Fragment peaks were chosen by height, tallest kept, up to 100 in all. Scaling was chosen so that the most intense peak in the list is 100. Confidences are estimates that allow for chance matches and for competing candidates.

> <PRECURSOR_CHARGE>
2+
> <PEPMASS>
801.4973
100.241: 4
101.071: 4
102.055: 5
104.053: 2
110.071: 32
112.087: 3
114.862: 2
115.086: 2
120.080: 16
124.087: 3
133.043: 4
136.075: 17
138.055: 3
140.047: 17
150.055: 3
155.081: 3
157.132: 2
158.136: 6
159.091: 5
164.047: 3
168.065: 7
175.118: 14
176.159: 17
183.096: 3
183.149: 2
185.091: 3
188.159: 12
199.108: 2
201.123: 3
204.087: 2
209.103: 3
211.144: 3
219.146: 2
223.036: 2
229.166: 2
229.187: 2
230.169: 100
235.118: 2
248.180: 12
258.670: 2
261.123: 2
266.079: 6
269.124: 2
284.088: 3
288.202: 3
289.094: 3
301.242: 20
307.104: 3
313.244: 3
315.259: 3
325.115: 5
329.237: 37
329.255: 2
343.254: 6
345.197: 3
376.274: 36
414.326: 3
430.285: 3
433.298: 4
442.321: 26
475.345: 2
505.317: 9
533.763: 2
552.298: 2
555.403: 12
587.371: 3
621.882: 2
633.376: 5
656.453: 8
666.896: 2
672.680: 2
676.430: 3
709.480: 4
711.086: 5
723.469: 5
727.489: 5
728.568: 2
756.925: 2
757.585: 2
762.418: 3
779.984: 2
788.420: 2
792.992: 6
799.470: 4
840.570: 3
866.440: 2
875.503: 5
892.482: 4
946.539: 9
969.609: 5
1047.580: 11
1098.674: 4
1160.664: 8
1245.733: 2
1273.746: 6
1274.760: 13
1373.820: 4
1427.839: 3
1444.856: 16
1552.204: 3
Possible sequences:
#1 (tmt)-VIITALEQEK(tmt) 0.99
Modified residues: a TMT 6/10/11-plex tag on the N-terminus and a TMT 6/10/11-plex tag on K10; Calculated monoisotopic mass: 1600.9806 Da; Mass error: -0.3 ppm; Cleavages seen: 9 of 9; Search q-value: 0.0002; Protein: Tetratricopeptide repeat domain 21B (NEMVEDRAFT_v1g80474, A7RGG0); Precursor neutral mass: 1600.980 Da
Matched peaks: y1 (376.274), y2 (505.317), y3 (633.376), y4 (762.418), y5 (875.503), y6 (946.539), y7 (1047.580), y8 (1160.664), y9 (1273.746), b1 (329.237), b2 (442.321), b3 (555.403), b4 (656.453), b5 (727.489), b6 (840.570), b7 (969.609), b5-18 (709.480), a1 (301.242), a2 (414.326), p-17^2 (792.992), immonium Q (101.071), immonium E (102.055), intact tag (230.169)

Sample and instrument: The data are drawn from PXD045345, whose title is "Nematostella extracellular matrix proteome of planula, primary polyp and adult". This one is from Nematostella vectensis. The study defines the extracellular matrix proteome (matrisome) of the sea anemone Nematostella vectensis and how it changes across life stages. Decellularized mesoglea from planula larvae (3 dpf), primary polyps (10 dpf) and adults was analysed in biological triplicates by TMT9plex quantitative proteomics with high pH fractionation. Sample details: material: decellularized mesoglea (extracellular matrix). Proteins were cut into peptides with trypsin. Instrument = Q Exactive.